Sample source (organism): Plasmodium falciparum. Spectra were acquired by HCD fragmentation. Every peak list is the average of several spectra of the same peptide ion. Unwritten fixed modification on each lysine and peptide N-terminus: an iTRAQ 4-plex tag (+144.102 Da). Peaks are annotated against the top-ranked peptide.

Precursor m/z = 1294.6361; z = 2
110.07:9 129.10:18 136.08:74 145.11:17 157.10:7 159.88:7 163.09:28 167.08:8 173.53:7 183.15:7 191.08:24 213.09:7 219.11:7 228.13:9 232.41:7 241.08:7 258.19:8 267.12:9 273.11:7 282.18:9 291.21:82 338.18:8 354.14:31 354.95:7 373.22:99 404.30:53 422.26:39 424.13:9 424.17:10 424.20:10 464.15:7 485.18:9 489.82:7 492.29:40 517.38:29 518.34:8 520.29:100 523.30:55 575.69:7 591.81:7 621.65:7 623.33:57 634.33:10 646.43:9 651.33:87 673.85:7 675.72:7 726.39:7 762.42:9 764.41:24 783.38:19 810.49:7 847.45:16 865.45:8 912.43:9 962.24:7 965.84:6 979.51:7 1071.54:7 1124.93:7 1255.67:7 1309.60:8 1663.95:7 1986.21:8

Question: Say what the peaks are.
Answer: 145.11 tag ion; 228.13 int NL; 258.19 b1; 291.21 y1; 373.22 b2; 422.26 y2; 492.29 a3; 520.29 b3; 523.30 y3; 623.33 a4; 634.33 y4-H2O; 651.33 b4; 764.41 b5; 783.38 y5; 847.45 b6-H2O; 865.45 b6; 912.43 y6; 979.51 b7

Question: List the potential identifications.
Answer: LDFMITNLNNINEEMETMK (prob. 99%)

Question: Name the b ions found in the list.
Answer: b1, b2, b3, b4, b5, b6 and b7.

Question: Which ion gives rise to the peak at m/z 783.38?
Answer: The signal at m/z 783.38 is annotated y5: the last 5 residues (METMK), charge 1+.

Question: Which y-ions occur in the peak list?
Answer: y1, y2, y3, y5 and y6.